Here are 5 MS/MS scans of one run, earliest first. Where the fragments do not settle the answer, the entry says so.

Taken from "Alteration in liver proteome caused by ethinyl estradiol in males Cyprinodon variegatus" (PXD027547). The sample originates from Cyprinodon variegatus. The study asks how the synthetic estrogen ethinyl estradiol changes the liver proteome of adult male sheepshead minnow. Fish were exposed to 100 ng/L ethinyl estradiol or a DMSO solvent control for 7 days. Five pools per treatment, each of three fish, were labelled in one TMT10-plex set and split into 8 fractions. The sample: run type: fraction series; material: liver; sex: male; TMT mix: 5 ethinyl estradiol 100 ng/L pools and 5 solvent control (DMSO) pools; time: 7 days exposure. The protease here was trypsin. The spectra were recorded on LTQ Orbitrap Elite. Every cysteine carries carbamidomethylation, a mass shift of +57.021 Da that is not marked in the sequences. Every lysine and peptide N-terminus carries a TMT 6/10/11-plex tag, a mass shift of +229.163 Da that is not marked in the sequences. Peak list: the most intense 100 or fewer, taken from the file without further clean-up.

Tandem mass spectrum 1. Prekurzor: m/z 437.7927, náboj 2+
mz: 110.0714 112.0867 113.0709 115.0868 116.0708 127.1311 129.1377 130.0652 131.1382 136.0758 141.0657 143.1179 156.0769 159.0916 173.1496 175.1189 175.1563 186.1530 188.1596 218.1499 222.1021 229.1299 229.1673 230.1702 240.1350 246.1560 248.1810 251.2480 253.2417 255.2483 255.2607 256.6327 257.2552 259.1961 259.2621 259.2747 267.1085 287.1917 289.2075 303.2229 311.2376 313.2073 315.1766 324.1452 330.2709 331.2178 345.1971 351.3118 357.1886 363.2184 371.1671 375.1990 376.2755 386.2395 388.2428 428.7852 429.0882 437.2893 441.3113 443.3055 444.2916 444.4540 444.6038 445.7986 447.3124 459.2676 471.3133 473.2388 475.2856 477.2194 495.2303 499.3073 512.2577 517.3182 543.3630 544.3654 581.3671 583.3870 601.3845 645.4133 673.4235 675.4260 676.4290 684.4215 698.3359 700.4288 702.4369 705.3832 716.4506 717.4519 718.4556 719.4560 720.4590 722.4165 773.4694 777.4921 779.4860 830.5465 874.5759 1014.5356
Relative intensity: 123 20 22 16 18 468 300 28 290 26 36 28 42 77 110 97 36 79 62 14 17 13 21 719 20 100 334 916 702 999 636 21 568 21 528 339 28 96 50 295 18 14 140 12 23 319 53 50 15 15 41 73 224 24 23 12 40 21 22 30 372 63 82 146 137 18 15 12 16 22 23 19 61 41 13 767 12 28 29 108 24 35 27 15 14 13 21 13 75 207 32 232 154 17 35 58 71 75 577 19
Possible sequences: unassigned
Observed mass: 873.571 Da

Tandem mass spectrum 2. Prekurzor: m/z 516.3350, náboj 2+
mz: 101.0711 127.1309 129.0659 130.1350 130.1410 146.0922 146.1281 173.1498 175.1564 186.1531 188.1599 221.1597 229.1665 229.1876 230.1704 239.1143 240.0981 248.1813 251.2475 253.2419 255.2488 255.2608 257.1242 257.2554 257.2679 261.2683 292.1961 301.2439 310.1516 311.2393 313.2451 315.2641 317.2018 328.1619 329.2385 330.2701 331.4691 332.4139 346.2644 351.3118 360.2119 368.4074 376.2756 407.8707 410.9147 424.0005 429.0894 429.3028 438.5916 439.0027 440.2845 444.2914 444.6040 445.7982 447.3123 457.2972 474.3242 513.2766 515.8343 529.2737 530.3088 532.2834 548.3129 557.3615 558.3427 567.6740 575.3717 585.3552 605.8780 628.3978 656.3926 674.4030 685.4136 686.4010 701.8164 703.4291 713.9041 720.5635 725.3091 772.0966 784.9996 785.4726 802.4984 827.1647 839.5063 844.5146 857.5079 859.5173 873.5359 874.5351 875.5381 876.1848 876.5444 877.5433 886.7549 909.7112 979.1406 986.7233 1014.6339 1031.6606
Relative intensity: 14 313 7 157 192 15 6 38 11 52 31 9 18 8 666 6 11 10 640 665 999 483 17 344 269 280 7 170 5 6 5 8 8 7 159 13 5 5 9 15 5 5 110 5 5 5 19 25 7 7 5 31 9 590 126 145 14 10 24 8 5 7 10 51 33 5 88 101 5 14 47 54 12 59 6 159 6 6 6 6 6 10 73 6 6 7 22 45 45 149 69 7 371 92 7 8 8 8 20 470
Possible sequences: no confident match
Observed mass: 1030.655 Da

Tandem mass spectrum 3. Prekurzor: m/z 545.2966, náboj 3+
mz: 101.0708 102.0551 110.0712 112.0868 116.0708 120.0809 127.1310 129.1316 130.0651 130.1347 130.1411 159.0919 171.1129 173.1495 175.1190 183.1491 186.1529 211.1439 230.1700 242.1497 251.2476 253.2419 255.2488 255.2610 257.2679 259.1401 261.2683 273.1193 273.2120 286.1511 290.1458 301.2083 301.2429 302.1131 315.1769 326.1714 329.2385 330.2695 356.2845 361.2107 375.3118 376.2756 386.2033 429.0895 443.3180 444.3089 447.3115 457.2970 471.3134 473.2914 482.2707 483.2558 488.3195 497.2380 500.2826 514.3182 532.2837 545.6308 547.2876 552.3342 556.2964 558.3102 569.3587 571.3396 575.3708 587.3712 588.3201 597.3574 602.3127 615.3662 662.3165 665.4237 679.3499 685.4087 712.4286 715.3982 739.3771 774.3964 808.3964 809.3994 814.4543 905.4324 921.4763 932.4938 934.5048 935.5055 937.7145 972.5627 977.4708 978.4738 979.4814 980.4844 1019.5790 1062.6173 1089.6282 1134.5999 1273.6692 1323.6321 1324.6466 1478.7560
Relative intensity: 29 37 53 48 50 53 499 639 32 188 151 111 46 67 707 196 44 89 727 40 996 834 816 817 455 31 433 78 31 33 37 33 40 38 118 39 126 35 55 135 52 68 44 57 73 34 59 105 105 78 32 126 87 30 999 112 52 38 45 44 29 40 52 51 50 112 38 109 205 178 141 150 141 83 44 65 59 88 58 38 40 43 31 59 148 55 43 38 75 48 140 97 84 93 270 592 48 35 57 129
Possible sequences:
1) MWDKDPLDR [0.99]
Chemical formula: C67[13C]8H118N16[15N]2O20S; Matched intensity: 37%; Bonds covered: 7 of 8; Observed mass: 1632.868 Da
Marked peaks: 112.0868 [imm R-NH3]; 127.1310 [reporter]; 129.1316 [reporter]; 130.1347 [reporter]; 130.1411 [reporter]; 159.0919 [imm W]; 175.1190 [y1]; 230.1700 [intact tag]; 273.1193 [y2-NH3]; 290.1458 [y2]; 326.1714 [int(DPL)]; 361.2107 [b1]; 386.2033 [y3-NH3]; 482.2707 [y4-H2O]; 483.2558 [y4-NH3]; 500.2826 [y4]; 547.2876 [b2]; 588.3201 [int(DKD)]; 662.3165 [b3]; 774.3964 [int(WDKD)]; 972.5627 [y6]; 1019.5790 [b4]; 1134.5999 [b5]; 1273.6692 [y8]

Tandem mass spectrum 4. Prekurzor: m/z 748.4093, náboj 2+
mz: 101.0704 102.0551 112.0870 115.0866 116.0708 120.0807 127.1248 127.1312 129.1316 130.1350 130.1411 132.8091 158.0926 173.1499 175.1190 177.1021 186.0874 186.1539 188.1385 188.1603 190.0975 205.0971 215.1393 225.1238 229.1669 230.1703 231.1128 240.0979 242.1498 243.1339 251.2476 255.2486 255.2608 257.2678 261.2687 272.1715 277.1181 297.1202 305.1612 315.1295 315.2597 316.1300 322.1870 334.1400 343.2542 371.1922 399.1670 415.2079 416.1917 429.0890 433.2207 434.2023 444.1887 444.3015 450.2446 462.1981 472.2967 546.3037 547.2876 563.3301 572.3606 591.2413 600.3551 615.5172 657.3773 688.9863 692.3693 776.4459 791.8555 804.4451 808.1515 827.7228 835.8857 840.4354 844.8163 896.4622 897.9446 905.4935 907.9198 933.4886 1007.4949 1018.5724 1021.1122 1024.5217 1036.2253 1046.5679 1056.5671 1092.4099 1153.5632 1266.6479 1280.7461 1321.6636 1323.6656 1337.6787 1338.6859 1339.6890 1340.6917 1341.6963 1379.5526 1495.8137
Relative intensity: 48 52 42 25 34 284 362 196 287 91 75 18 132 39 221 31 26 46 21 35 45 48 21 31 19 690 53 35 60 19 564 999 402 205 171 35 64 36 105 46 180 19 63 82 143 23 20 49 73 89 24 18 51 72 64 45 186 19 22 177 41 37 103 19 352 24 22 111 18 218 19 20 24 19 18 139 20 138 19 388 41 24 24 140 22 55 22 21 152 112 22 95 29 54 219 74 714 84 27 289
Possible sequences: not identified
Observed mass: 1494.804 Da

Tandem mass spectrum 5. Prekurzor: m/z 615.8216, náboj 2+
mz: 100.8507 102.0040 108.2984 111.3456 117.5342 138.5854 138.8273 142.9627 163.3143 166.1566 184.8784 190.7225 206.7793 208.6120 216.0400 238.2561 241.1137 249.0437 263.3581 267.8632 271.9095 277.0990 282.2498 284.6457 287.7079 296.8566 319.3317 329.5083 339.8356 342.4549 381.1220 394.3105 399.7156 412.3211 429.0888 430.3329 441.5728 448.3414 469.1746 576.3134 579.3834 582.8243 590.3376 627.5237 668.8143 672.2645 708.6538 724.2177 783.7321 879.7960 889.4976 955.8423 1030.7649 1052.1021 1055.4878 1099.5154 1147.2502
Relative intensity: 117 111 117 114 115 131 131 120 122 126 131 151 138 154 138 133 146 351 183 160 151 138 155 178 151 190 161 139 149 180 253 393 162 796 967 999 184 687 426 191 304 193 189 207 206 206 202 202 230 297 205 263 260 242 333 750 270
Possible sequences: unassigned
Observed mass: 1229.629 Da